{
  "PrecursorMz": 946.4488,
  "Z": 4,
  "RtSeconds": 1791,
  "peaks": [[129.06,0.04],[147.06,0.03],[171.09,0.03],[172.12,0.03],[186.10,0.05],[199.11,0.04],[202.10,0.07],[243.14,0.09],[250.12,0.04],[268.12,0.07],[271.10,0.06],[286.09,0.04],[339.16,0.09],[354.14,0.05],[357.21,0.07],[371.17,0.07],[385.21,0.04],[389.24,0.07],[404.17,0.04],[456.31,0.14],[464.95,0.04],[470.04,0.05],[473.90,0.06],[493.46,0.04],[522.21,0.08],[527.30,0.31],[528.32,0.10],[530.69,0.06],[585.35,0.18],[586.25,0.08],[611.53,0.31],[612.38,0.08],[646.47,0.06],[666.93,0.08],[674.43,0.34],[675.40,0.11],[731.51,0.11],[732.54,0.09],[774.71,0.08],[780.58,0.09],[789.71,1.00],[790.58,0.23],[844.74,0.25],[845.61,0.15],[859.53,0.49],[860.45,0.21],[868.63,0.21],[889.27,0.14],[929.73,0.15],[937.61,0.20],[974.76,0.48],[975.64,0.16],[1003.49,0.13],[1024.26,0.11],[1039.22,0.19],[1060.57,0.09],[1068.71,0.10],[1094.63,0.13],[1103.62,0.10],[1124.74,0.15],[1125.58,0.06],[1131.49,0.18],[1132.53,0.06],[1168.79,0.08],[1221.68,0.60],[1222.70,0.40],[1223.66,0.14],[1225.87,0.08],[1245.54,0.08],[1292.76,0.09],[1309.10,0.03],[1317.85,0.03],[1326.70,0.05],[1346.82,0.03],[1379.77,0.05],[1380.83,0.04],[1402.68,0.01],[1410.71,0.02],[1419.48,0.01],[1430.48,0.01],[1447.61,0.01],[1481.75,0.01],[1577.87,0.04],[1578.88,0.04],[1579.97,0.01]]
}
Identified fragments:
- 147.06: y1 +K
- 389.24: y3 +LE
- 585.35: y5 +PV
- 1124.74: y10
- 1221.68: y11 +P
- 611.53: y11(2+)
- 1292.76: y12 +A
- 1379.77: y13 +S
- 1577.87: y15 +PT
- 789.71: y15(2+)
- 889.27: y17(2+) +AQ
- 974.76: y19(2+) +GN[+0.9840]
- 1168.79: y23(2+)
- 1225.87: y24(2+) +D
- 1326.70: y26(2+) +NS
- 271.10: b2 +NR
- 385.21: b3 +N
- 456.31: b4 +A
- 527.30: b5 +A
- 674.43: b6 +F
- 731.51: b7 +G
- 859.53: b8 +Q
- 473.90: b9(2+) +S
- 1003.49: b10 +G
- 1060.57: b11 +G
- 530.69: b11(2+)
- 1131.49: b12 +A
- 1245.54: b13 +N
- 666.93: b14(2+) +S
- 1447.61: b15 +D
- 868.63: b18(2+) +SNS
- 1103.62: b23(2+)
- 129.06: y1-18
- 371.17: y3-18
- 937.61: b20-18(2+)
- 1094.63: b23-18(2+)
- 243.14: a2
- 357.21: a3
- 528.32: b5+i
- 586.25: y5+i
- 675.40: b6+i
- 860.45: b8+i
- 1125.58: y10+i
- 1132.53: b12+i
- 1222.70: y11+i
- 1380.83: y13+i
- 1578.88: y15+i
Putative IDs:
#1 NRNAAFGQSGGANSDSNSVGN[+0.9840]AQPTSAPSVESHPVLEK, very weak, 30%
#2 NRNAAFGQSGGANSDSNSVGNAQ[+0.9840]PTSAPSVESHPVLEK, very weak, 25%
#3 NRNAAFGQSGGANSDSN[+0.9840]SVGNAQPTSAPSVESHPVLEK, very weak, 20%
#4 NRNAAFGQSGGANSDSNSVGNAQPTSAPSVESHPVLEK via the M+1 peak, very weak, 15%
Source protein: YTH domain-containing family protein 1 (Ythdf1, P59326) | Protein's organism: Mus musculus | Precursor neutral mass: 3781.766 Da

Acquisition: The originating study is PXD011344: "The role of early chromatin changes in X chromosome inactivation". Sample species: Mus musculus. Recorded for this sample: strain: TX1072 female embryonic stem cell line or derived clone; material: embryonic stem cell nuclear extract; extract: anti-FLAG immunoprecipitation, on-bead digest. Peptides were generated by digestion with trypsin. Acquisition details: instrument Orbitrap Fusion, fragmentation HCD. Fragment masses are of low resolution, good to about 0.5 m/z.